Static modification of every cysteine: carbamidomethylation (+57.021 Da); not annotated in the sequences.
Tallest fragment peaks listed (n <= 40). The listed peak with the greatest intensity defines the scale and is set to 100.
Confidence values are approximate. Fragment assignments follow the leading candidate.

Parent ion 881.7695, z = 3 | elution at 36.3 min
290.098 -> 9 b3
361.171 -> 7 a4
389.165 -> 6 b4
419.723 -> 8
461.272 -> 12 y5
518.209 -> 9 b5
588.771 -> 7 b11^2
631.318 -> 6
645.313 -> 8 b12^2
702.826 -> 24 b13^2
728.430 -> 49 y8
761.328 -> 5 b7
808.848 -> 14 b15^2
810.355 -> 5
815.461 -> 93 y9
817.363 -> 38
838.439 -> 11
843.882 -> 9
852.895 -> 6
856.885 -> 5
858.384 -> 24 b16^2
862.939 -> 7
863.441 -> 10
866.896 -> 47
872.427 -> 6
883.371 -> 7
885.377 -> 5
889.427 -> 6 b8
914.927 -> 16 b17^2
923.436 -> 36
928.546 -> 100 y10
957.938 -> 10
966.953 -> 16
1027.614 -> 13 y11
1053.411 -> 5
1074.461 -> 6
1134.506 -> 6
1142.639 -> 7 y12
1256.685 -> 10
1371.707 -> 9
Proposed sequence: SSDVEKDKSEAIDN[Ammonia-loss]DVISPAVGSGIK [75%]

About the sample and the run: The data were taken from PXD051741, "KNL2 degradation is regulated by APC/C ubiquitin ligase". The sample was obtained from Arabidopsis thaliana. Sample details: extract: IgG bead affinity purification, in-gel tryptic digest. Digestion protease: trypsin. Data were collected on maXis.